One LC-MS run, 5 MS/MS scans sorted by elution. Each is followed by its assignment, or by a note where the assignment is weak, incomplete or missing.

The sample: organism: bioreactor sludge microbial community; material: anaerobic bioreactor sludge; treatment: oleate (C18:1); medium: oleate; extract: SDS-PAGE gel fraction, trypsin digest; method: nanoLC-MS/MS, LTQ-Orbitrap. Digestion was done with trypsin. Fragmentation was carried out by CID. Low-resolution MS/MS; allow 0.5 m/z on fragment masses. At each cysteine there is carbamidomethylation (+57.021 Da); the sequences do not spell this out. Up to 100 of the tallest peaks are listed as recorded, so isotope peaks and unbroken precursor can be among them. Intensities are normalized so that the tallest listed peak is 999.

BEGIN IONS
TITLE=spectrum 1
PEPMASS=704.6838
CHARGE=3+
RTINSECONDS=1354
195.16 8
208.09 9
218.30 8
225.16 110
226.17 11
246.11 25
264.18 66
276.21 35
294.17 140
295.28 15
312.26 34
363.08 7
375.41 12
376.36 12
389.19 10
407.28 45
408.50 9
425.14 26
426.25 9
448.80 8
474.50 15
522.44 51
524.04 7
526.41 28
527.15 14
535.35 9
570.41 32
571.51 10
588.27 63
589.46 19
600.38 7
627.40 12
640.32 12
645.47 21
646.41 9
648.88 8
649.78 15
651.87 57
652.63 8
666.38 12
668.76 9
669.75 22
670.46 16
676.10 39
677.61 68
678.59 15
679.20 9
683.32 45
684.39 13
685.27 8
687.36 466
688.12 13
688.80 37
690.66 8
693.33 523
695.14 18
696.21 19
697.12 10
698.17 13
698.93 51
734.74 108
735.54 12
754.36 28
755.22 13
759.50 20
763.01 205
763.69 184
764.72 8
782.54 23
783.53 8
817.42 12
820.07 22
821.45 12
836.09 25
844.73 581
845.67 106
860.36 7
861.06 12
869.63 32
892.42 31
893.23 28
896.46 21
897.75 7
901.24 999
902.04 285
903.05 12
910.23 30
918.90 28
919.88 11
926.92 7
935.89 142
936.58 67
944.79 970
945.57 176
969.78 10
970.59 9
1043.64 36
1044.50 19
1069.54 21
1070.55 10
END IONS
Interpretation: SHSIYGGGGPGVFNGNHVVTR (0.99)
Modifications: none; Formula: C92H138N30O28; Precursor neutral mass: 2111.030 Da; Cleavage: one end was not made by the enzyme
Peak labels: 225.16 b2; 276.21 y2; 294.17 b3-H2O; 312.26 b3; 407.28 b4-H2O; 425.14 b4; 426.25 b4 M+1; 522.44 y9^2; 588.27 b5; 589.46 b5 M+1; 645.47 b6; 646.41 b6 M+1; 677.61 y13^2; 698.93 parent-H2O^3; 734.74 y15^2; 763.01 y16^2; 782.54 y7; 783.53 y7 M+1; 820.07 b17^2; 844.73 y17^2; 869.63 b18^2; 896.46 y8; 901.24 y18^2; 918.90 b19^2; 935.89 y19-H2O^2 or y19-NH3^2; 944.79 y19^2; 1043.64 y9; 1044.50 y9 M+1; 1069.54 b12; 1070.55 b12 M+1

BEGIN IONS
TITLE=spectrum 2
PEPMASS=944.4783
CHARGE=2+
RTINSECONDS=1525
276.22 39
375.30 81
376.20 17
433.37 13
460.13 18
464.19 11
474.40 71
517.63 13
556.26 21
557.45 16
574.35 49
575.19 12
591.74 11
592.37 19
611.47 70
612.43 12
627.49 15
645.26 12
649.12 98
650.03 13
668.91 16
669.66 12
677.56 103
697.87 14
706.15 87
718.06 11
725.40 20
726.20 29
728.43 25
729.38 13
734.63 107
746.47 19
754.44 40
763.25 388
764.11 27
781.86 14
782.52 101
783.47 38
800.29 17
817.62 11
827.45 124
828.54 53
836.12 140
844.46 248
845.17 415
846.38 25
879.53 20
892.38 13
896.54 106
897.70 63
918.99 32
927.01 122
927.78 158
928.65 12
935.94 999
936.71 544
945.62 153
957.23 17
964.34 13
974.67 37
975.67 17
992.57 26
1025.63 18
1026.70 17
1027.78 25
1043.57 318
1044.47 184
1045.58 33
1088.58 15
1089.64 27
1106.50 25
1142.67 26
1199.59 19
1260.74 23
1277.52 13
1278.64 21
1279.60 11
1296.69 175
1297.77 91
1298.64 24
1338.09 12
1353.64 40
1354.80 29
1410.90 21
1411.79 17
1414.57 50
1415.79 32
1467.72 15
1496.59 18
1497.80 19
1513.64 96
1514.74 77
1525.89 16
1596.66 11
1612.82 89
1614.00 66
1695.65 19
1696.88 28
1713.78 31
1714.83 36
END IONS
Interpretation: SIYGGGGPGVFNGNHVVTR (0.99)
Modifications: none; Formula: C83H126N26O25; Precursor neutral mass: 1886.942 Da; Cleavage: one end was not made by the enzyme
Peak labels: 276.22 y2; 375.30 y3; 376.20 y3 M+1; 474.40 y4; 574.35 b7-H2O; 575.19 b7-H2O M+1; 611.47 y5; 612.43 y5 M+1; 649.12 y12^2; 677.56 y13^2; 706.15 y14^2; 725.40 y6; 728.43 b9-H2O; 729.38 b9-H2O M+1; 734.63 y15^2; 763.25 y16^2; 782.52 y7; 783.47 y7 M+1; 827.45 b10-H2O; 828.54 b10-H2O M+1; 844.46 y17^2; 879.53 y8-NH3; 896.54 y8; 897.70 y8 M+1; 935.94 parent-H2O^2; 992.57 b11; 1043.57 y9; 1044.47 y9 M+1; 1089.64 b12-NH3; 1106.50 b12; 1142.67 y10; 1260.74 b14-NH3; 1278.64 y12-H2O; 1296.69 y12; 1297.77 y12 M+1; 1353.64 y13; 1354.80 y13 M+1; 1410.90 y14; 1411.79 y14 M+1; 1414.57 b15; 1513.64 b16; 1514.74 b16 M+1; 1612.82 b17; 1614.00 b17 M+1; 1696.88 b18-NH3; 1713.78 b18; 1714.83 b18 M+1

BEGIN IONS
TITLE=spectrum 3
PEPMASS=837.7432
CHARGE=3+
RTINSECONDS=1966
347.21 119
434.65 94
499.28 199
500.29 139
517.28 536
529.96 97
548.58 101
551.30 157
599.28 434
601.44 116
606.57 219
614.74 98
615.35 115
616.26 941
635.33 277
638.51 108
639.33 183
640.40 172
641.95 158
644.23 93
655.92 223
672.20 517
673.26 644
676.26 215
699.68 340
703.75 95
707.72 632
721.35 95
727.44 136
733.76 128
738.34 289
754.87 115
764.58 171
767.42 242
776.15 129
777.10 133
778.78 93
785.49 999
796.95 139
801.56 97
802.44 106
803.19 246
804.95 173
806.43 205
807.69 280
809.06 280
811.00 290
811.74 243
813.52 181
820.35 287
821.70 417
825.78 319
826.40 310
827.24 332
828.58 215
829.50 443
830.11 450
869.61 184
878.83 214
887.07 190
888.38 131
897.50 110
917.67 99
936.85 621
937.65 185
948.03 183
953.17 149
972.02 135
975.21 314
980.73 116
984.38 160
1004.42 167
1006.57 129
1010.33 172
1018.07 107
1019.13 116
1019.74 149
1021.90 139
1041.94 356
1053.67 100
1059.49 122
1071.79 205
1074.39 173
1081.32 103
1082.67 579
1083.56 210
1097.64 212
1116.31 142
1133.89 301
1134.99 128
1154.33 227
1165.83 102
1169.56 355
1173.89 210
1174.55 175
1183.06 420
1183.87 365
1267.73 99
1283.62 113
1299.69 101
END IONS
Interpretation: HQLLGM(ox)AYQGLNANN(deam)MVYETVK (0.70); alternatively HQLLGM(ox)AYQGLN(deam)ANNMVYETVK (0.10); alternatively HQLLGM(ox)AYQ(deam)GLNANNMVYETVK (0.10); alternatively HQLLGM(ox)AYQGLNAN(deam)NMVYETVK (0.05)
Precursor neutral mass: 2510.208 Da
Peak labels (first sequence): 347.21 y3; 529.96 b9^2; 614.74 b11^2; 639.33 y5; 672.20 b12^2; 707.72 b13^2; 727.44 y13^2; 738.34 y6; 764.58 b14^2; 767.42 b7; 821.70 b15^2; 869.61 y7; 936.85 b17^2; 984.38 y8; 1133.89 b20^2; 1169.56 y10; 1183.06 b21^2; 1283.62 y11

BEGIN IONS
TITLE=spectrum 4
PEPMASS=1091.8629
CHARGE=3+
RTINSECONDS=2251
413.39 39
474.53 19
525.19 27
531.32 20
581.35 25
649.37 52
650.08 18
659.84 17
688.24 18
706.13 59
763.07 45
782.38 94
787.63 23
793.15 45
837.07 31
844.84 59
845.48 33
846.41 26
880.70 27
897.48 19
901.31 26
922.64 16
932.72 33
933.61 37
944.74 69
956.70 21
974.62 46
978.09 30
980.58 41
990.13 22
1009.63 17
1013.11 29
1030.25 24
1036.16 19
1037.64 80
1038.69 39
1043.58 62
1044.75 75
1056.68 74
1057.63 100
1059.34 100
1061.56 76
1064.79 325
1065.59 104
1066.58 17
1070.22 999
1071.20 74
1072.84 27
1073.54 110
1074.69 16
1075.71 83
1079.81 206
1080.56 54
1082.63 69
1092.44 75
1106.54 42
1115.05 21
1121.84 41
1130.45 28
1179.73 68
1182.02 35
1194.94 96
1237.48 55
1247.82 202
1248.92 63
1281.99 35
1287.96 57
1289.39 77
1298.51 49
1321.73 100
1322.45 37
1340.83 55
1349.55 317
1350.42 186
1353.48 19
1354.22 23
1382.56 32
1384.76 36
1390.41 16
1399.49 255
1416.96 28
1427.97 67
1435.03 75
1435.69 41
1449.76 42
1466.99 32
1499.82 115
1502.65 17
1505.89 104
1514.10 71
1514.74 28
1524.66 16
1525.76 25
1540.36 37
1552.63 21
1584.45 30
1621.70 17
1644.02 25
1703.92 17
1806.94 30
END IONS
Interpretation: VM(ox)GTAVGFSFFSHSIYGGGGPGVFN(deam)GNHVVTR picked at isotope +1 (0.85); alternatively none of these (0.15)
Modifications: oxidation on M2 and deamidation on N25; Formula: C148H214N40O43S; Precursor neutral mass: 3272.567 Da (M+1 peak)
Peak labels: 782.38 y7; 1044.75 y9; 1247.82 b12 or y24^2; 1349.55 y26^2; 1384.76 b13; 1399.49 y27^2; 1435.03 y28^2; 1514.10 y30^2

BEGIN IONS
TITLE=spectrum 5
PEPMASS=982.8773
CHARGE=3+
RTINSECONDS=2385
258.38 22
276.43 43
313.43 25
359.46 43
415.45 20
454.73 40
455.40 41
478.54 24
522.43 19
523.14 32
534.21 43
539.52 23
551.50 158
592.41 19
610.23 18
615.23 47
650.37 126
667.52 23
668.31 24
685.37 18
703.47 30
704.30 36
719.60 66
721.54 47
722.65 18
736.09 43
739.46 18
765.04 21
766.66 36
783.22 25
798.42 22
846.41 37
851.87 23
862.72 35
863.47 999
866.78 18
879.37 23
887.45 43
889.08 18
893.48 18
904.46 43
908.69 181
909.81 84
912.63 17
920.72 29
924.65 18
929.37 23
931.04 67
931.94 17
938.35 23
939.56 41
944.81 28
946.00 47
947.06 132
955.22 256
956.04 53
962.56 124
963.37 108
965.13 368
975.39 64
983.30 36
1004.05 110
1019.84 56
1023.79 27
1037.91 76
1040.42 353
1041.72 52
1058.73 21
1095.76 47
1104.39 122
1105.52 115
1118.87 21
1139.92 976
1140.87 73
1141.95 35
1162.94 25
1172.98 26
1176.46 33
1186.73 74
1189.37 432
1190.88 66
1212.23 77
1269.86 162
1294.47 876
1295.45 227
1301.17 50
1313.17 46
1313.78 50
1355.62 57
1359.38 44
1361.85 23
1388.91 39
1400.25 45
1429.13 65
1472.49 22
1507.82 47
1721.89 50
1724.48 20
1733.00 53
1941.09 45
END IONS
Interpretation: ETGAPLVAQLGPGILTQIYDGIQRPLPK picked at isotope +1 (0.65); alternatively ETGAPLVAQLGPGILTQ(deam)IYDGIQRPLPK (0.10); alternatively ETGAPLVAQ(deam)LGPGILTQIYDGIQRPLPK (0.10)
Precursor neutral mass: 2945.610 Da (M+1 peak)
Peak labels (first sequence): 551.50 b6-H2O; 668.31 b7; 739.46 b8; 765.04 y13^2; 863.47 y24^3; 908.69 y8; 909.81 y8 M+1; 955.22 y17^2; 1023.79 y9; 1040.42 y19^2; 1104.39 y20^2; 1139.92 y21^2; 1186.73 y10; 1189.37 y22^2; 1294.47 y24^2